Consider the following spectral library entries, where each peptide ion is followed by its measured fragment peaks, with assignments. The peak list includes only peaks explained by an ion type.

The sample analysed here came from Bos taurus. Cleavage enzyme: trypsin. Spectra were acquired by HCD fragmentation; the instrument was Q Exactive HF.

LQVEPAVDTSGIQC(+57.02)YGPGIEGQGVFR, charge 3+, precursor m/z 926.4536
120.080   8 <imm. F>
136.076   20 <imm. Y>
155.081   15 <int. GP>
169.097   12 <int. PA>
175.118   23 <y1>
212.102   10 <int. GPG>
225.123   11 <b2-NH3>
242.150   84 <b2>
268.166   18 <int. PAV>
322.187   20 <y2>
325.187   19 <int. GPGI>
326.170   9 <int. VEP>
341.218   27 <b3>
383.191   19 <int. PAVD>
397.206   10 <int. VEPA>
470.259   21 <b4>
478.276   23 <y4>
530.283   39 <y10^2>
558.791   10 <y11^2>
606.331   8 <y5>
638.349   10 <b6>
663.356   55 <y6>
737.418   27 <b7>
775.367   11 <y7-NH3>
792.398   75 <y7>
852.443   10 <b8>
905.483   19 <y8>
962.505   20 <y9>
1059.554   82 <y10>
1097.540   16 <b11>
1116.575   100 <y11>
1154.553   11 <y22^2>
1210.623   9 <b12>
1279.641   37 <y12>
1439.670   34 <y13>
1567.732   16 <y14>
Estimated confidence: 0.99

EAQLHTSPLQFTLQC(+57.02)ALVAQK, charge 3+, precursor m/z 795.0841
110.071   50 <imm. H>
120.081   97 <imm. F>
147.113   65 <y1>
258.146   25 <y2-NH3>
275.172   23 <y2>
299.173   26 <int. VAQ>
345.160   27 <int. C(+57.02)AL>
346.208   85 <y3>
445.280   56 <y4>
553.287   54 <b10^2>
558.360   28 <y5>
629.403   34 <y6>
668.336   29 <b12-H2O^2>
680.330   25 <b6>
749.354   72 <b7-H2O>
767.366   79 <b7>
789.428   100 <y7>
917.486   85 <y8>
959.493   32 <b9-H2O>
977.504   87 <b9>
1030.570   54 <y9>
1105.566   99 <b10>
1131.618   51 <y10>
1252.616   23 <b11>
1278.677   35 <y11>
Estimated confidence: 0.99